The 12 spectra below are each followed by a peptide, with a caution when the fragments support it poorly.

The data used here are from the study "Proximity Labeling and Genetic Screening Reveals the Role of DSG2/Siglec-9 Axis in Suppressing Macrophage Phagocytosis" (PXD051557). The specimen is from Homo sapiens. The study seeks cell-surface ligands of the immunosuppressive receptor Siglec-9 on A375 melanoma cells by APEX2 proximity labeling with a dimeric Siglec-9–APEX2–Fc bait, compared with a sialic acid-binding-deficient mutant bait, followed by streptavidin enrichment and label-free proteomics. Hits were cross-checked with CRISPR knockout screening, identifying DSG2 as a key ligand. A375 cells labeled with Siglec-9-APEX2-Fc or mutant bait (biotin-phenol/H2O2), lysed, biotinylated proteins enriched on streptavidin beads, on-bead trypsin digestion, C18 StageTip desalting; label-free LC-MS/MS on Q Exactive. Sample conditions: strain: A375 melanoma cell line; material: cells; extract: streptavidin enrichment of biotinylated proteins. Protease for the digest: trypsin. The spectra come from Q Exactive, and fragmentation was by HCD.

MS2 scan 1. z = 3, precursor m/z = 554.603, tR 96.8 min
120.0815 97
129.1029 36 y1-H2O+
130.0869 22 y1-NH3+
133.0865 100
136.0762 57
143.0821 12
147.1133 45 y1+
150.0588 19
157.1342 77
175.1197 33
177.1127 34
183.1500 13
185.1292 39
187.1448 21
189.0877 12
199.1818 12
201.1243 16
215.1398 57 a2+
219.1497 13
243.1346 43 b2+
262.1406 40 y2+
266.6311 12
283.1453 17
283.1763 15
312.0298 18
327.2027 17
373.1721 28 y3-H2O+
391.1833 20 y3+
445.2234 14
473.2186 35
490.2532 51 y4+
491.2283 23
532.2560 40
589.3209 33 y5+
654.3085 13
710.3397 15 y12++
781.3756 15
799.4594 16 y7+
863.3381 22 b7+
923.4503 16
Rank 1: IEEVPELPLVVEDK with an iron(III) ion in place of three protons (+52.911 Da); the site is not settled (90%)
Protein: Large ribosomal subunit protein uL4 (RPL4, P36578)
Residues: 144-157

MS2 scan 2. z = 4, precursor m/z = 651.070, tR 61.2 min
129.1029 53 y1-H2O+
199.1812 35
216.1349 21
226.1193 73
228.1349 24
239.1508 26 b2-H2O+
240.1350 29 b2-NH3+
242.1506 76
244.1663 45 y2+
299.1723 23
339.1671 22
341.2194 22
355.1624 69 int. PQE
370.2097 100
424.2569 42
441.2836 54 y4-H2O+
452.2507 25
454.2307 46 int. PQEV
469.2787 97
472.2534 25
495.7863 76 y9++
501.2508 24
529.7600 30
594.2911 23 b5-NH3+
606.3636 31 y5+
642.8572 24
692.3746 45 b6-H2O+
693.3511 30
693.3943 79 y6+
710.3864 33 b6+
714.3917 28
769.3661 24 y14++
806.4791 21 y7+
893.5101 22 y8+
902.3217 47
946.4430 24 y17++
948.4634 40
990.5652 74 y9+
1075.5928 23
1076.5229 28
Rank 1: QKPQEVPQEN(deam)GMEDPSISFSKPK (80%)

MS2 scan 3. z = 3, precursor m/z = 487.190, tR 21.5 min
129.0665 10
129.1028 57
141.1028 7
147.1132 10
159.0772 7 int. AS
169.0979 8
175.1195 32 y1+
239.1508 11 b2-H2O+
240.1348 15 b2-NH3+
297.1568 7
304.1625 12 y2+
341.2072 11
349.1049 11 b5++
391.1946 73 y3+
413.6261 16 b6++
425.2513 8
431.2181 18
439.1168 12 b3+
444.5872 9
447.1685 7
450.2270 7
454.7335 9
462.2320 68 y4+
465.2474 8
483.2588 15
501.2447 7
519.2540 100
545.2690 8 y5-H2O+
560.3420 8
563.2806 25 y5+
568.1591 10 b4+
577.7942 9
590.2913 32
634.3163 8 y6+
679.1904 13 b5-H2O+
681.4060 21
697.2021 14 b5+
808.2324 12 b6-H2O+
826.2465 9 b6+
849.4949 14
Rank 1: QKEEEEATASER, carrying an iron(III) ion in place of three protons (+52.911 Da) at an undetermined site (90%)
Protein: G patch domain-containing protein 4 (GPATCH4, Q5T3I0)
Residues: 211-222

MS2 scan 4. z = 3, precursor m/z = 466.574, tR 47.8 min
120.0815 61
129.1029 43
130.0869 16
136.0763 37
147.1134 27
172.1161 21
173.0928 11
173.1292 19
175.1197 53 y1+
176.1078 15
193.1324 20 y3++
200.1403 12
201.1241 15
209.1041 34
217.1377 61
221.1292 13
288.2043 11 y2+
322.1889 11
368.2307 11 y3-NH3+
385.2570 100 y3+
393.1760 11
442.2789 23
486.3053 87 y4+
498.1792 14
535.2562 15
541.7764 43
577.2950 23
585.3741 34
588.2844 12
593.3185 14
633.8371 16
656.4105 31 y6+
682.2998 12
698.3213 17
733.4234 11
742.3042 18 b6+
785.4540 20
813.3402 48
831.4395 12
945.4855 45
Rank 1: KSDNKMGITPLR plus a potassium ion in place of a proton (+37.956 Da), site not determined (40%)

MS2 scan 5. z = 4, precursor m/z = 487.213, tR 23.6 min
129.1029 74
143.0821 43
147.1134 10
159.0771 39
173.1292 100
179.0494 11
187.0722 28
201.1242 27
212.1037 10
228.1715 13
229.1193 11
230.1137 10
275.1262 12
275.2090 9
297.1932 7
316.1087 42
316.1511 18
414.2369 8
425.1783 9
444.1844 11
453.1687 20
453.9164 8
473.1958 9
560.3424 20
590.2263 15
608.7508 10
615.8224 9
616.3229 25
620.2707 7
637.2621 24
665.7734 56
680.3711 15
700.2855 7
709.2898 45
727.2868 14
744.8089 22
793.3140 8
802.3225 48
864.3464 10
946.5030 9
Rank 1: none found

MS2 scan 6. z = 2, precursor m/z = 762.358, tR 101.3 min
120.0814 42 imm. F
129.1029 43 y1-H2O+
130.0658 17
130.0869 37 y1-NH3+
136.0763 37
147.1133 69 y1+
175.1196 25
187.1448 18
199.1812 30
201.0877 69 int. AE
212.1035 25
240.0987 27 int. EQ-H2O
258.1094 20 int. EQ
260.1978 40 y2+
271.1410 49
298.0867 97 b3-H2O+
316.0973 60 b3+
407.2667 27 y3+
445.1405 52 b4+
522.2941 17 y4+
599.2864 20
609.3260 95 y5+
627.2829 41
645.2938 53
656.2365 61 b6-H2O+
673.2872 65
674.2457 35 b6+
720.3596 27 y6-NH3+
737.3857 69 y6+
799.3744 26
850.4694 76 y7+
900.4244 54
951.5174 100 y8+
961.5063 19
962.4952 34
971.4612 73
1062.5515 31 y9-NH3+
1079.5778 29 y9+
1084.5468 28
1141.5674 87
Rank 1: C(pyrocam)TAEQTLQSDFLK (70%)

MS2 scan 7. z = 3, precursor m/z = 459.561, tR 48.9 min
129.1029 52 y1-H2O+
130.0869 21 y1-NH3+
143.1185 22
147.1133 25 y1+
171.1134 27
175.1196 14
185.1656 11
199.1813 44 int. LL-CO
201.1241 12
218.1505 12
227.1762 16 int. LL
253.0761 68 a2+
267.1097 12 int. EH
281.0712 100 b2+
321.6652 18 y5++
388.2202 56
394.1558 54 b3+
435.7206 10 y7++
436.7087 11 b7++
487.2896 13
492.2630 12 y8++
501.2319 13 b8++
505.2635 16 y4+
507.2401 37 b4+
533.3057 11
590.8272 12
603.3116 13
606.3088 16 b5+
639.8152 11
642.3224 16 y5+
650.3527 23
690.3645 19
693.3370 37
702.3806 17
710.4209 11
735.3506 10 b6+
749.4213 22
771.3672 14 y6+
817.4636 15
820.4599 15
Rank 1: C(pyrocam)HLLVEHETQK (75%)

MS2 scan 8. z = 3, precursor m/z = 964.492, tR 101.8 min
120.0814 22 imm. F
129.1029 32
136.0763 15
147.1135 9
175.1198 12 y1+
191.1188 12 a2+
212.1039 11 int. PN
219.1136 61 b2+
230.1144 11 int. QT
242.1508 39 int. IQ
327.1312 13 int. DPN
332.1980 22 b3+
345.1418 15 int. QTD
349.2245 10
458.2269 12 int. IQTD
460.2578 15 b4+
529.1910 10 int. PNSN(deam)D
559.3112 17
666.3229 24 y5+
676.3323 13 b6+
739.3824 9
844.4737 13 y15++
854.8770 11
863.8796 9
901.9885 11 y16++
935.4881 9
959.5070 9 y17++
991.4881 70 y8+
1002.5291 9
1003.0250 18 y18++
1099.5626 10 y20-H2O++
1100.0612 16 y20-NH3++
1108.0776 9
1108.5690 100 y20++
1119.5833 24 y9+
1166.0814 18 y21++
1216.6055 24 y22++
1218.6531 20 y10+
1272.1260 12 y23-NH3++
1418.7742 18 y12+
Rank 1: FAIQTDPNSN(deam)DGLVTVVKPIDFETNR (75%); or FAIQTDPN(deam)SNDGLVTVVKPIDFETNR (25%)
Localization is not certain.
Protein: Cadherin-2 (CDH2, P19022)
Residues: 431-456

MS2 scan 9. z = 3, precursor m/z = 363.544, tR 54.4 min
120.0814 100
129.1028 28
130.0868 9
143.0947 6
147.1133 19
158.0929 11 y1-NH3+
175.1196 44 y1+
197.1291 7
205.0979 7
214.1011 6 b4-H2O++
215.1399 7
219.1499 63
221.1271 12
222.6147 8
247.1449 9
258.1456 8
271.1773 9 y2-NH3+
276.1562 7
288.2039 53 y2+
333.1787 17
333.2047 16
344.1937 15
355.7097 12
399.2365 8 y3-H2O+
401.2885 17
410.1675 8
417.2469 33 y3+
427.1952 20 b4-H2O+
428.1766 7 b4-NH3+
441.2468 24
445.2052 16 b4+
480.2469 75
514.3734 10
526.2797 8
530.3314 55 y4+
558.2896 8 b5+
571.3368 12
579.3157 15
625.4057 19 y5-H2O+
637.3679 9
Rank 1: KDNSILEIR picked at isotope +1 (99%)
Mods: none
Monoisotopic mass: 1086.6033 Da
Intensity explained: 35%
Bonds covered: 5 of 8
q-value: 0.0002

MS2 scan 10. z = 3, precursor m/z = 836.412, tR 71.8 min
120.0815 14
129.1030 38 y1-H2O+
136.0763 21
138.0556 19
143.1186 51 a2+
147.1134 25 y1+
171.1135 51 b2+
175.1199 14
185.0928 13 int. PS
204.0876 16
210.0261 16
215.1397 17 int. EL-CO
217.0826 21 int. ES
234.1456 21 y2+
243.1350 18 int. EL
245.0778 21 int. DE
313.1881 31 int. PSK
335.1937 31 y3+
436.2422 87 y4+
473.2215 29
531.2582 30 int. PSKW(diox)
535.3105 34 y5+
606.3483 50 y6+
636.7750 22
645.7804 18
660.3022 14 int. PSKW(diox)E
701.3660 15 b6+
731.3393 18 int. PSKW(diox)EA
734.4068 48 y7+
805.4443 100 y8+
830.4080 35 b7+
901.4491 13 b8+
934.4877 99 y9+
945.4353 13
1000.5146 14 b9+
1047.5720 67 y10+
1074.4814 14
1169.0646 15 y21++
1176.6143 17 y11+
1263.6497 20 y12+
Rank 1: VAPSKW(diox)EAVDESELEAQAVTTSK (85%)
Mods: dioxidation on W6
Monoisotopic mass: 2506.2075 Da
Intensity explained: 84%
Bonds covered: 17 of 22
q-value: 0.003
Protein: U2 snRNP-associated SURP motif-containing protein (U2SURP, O15042)
Residues: 756-778

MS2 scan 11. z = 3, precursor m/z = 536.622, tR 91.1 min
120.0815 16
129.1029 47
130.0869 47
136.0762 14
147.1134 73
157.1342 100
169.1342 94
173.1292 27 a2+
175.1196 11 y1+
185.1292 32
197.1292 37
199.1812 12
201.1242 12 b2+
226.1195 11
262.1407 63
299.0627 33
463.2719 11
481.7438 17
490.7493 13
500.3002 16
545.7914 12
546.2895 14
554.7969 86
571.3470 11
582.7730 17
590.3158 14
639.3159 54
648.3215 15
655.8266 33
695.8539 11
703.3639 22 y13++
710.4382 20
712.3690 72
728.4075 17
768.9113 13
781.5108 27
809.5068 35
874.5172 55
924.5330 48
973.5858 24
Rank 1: LSISVIDSSDEATIR picked at isotope +2 (50%); or LAQATQERTDLYAK (20%)
The fragments do not clearly separate these candidates.

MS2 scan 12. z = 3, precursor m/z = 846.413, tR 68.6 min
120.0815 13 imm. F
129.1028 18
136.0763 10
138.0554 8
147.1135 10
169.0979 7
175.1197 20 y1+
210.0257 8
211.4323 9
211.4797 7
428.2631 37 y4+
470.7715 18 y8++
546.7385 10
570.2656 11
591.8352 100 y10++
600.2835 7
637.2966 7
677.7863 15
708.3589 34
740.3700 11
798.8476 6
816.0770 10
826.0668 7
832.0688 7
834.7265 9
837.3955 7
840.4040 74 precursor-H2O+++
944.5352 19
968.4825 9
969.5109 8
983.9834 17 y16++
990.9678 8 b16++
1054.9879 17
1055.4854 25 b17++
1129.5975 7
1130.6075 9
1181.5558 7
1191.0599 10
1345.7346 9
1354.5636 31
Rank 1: (carb)-GAQDRPQC(cam)HFDIEINREPVGR (30%)